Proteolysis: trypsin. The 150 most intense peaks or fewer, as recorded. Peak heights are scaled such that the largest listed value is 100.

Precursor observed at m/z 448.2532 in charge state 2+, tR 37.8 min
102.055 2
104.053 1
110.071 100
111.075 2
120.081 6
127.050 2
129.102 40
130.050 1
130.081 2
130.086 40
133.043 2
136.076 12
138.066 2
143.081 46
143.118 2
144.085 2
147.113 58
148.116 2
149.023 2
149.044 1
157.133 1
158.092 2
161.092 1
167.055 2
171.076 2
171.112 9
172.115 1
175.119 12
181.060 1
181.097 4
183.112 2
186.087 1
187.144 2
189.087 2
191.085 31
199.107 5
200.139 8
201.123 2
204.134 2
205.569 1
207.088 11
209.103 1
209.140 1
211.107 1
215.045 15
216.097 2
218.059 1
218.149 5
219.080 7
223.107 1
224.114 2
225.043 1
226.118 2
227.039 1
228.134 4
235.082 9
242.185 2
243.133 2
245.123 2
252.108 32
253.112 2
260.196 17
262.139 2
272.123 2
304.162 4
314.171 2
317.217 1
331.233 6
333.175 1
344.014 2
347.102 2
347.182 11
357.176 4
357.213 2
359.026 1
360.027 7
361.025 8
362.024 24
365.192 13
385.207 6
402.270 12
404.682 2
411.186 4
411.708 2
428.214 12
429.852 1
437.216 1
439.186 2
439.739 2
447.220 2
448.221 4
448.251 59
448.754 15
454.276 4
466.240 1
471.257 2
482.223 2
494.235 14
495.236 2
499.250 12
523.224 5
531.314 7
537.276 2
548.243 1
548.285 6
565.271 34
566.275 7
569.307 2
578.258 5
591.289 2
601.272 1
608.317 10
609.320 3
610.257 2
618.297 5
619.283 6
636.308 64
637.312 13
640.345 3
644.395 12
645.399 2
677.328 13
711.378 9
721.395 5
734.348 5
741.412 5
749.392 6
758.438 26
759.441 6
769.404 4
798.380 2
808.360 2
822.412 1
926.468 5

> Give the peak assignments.
imm(E) 102.055, imm(H) 110.071, imm(H) M+1 111.075, y1-H2O 129.102, y1-NH3 130.086, int(AA) 143.081, int(AA) M+1 144.085, y1 147.113, y1 M+1 148.116, int(NI-CO) 200.139, a2 224.114, int(NI) 228.134, b2-NH3 235.082, y2-H2O 242.185, int(IE) 243.133, b2 252.108, b2 M+1 253.112, y2 260.196, int(EAA) 272.123, int(IEA) 314.171, y3 331.233, b3-H2O 347.182, int(NIE) 357.176, b3 365.192, int(IEAA) 385.207, y4 402.270, int(NIEA) 428.214, prec-NH3²⁺ 439.739, prec²⁺ 448.251, prec²⁺ M+1 448.754, a4 466.240, b4 494.235, b4 M+1 495.236, y5 531.314, a5 537.276, b5-NH3 548.243, b5 565.271, b5 M+1 566.275, a6 608.317, a6 M+1 609.320, b6-H2O 618.297, b6-NH3 619.283, b6 636.308, b6 M+1 637.312, y6 644.395, y6 M+1 645.399, a7 721.395, y7-NH3 741.412, b7 749.392, y7 758.438, y7 M+1 759.441

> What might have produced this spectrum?
HNIEAAIK 0.99